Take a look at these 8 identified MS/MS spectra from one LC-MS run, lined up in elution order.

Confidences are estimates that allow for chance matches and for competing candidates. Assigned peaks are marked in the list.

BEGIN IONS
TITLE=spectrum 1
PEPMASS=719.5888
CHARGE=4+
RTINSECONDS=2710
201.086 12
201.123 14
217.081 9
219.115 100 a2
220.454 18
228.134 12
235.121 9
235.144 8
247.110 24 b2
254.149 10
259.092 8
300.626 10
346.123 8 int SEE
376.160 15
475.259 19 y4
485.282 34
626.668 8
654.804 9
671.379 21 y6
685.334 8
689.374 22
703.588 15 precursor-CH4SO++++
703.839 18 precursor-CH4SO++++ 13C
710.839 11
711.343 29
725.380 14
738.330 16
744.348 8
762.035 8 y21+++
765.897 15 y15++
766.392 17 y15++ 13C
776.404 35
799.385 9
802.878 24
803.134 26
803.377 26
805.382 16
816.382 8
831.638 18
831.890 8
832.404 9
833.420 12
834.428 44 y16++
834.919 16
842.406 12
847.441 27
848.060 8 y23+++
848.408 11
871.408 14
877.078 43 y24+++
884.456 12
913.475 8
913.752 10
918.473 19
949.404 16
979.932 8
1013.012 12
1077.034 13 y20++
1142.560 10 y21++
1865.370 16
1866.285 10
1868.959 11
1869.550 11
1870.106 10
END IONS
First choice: M[+15.9949]VSEEMEEQVHSIRGSSSANPVNSVR
Conf.: 0.85
Also possible: nothing close
Neutral mass: 2874.326 Da

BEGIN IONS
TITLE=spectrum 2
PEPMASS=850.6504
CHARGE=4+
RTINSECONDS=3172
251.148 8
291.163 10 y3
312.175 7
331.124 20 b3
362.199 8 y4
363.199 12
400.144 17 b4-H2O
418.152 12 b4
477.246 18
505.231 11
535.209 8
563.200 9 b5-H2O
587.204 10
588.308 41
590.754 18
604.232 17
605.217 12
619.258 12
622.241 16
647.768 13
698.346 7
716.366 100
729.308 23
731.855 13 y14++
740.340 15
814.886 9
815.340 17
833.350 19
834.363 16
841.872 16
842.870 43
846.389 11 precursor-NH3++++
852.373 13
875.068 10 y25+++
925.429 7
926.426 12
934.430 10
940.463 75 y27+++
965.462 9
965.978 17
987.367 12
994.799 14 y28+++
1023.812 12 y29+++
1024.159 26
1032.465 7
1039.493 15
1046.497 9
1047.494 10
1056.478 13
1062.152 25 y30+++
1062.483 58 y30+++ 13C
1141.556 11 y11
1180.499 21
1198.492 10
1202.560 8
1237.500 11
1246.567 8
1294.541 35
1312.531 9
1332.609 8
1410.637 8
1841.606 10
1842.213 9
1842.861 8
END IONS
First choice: SQDSYPVSPRPFSSPSMSPSHGMNIHNLASGK
Conf.: 0.90
Also possible: nothing close
Neutral mass: 3398.572 Da

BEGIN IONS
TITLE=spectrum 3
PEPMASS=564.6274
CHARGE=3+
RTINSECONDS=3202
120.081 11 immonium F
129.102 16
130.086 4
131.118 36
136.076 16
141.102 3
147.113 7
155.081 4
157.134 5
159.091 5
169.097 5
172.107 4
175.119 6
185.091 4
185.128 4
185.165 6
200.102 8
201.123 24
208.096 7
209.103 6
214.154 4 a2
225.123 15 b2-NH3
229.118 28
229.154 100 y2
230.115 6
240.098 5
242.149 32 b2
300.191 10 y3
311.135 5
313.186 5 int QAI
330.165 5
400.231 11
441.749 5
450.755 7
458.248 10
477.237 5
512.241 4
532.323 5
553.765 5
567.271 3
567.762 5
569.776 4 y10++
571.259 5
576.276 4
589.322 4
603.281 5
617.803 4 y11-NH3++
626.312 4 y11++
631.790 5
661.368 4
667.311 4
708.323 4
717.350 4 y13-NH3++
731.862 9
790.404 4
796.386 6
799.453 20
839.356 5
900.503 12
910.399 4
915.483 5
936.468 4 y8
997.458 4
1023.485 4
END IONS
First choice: LQQAIAMHSQFHAPL
Conf.: 0.90
Also possible: nothing close
Neutral mass: 1690.860 Da

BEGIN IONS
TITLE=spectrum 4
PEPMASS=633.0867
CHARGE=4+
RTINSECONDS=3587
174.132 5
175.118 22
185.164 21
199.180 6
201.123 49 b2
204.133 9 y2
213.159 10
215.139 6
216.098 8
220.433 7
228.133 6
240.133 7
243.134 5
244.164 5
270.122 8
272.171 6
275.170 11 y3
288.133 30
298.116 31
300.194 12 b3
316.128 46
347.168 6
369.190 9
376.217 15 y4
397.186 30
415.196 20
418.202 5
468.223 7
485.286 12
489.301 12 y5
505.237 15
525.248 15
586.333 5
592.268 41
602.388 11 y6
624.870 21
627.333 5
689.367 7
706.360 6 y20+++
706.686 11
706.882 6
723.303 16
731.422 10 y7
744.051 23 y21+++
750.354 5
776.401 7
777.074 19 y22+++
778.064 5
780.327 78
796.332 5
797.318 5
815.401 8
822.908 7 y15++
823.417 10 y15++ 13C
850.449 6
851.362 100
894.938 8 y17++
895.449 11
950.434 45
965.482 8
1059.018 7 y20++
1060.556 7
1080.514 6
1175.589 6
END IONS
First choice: SLVLAEKGSPEDKDSEIELLTAGK
Conf.: 0.90
Also possible: nothing close
Neutral mass: 2528.318 Da

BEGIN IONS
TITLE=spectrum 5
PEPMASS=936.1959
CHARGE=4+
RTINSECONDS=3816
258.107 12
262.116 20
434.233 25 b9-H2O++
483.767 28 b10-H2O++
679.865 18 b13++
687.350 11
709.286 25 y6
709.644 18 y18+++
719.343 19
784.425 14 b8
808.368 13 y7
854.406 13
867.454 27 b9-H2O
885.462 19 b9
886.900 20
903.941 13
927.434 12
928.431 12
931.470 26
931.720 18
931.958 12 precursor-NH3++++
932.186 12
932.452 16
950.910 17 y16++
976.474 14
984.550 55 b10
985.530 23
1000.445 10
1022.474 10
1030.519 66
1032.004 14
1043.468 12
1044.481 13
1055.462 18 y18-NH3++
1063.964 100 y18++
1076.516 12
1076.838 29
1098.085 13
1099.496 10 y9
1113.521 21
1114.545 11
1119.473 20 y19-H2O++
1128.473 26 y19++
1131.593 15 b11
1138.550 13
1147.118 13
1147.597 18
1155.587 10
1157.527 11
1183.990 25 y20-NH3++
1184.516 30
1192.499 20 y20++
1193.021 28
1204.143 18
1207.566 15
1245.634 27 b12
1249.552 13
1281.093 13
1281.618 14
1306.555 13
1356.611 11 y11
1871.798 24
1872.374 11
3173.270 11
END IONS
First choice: RLLGADSATVFNIQEPEEETANQEYKVSSCEQR
Conf.: 0.90
Also possible: nothing close
Neutral mass: 3740.754 Da

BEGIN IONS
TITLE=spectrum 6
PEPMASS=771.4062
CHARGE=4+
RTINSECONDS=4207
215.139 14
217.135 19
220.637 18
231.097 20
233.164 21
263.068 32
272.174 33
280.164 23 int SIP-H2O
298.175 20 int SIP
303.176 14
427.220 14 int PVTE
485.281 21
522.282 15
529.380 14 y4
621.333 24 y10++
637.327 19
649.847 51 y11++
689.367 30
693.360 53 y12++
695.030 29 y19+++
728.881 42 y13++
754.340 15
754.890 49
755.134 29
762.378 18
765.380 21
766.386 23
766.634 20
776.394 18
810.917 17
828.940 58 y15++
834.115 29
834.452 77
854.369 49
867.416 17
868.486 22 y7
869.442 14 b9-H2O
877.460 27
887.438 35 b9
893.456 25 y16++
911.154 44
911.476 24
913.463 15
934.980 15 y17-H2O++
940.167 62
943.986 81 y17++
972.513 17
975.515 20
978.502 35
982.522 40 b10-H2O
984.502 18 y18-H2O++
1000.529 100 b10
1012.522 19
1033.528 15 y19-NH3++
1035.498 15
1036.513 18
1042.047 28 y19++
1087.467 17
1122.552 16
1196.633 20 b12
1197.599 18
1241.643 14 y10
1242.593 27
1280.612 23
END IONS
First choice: GLGSELKDSIPVTELSASGPFESHDLLRK
Conf.: 0.90
Also possible: nothing close
Neutral mass: 3081.596 Da
Probable co-eluting peptide: FLGTSGQNVSDIFR/2 at m/z 770.89, with y5 637.327, y8 978.502, y10 1122.552, y12 1280.612

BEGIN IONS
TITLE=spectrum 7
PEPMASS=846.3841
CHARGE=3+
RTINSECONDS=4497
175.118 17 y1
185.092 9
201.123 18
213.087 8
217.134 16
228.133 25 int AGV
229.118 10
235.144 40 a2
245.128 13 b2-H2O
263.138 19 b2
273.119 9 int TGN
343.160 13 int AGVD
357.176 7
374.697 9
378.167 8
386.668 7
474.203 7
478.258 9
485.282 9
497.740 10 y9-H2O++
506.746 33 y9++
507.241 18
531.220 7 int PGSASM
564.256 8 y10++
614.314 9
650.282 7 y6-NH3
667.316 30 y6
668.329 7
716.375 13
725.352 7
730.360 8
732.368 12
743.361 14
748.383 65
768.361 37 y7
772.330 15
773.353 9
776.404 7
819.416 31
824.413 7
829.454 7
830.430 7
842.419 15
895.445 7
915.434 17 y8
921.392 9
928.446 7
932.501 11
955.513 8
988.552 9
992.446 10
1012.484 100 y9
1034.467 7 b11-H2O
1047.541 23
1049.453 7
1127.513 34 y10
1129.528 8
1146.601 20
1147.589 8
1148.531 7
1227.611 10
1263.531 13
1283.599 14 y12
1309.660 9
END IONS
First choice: YVPGSASMGTTMAGVDPFTGNSAYR
Conf.: 0.90
Also possible: nothing close
Neutral mass: 2536.130 Da

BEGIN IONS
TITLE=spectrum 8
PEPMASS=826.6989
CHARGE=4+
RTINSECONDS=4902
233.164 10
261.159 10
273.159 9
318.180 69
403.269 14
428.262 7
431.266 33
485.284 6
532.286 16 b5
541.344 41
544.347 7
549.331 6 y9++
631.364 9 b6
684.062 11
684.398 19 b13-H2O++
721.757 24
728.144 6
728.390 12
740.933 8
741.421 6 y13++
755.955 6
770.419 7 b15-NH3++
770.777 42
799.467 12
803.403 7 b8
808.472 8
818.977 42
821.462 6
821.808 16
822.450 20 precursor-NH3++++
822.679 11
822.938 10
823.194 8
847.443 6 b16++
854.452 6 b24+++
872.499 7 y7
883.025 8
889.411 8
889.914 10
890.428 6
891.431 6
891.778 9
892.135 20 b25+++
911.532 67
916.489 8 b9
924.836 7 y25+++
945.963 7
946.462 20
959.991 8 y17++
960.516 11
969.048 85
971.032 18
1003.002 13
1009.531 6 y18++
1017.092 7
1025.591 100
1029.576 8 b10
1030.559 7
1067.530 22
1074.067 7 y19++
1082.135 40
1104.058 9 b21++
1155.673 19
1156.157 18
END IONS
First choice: [-17.0265]-QGLLHVGDIIKEVNGHEVGNNPKELQELLK
Conf.: 0.90
Also possible: nothing close
Neutral mass: 3302.766 Da

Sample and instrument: Species of origin: Homo sapiens. Experimental condition: strain: HEK293; material: cell lysate; extract: GFP-Trap affinity pull-down. Proteolytic enzyme: trypsin. Acquisition: HCD on Q Exactive HF-X.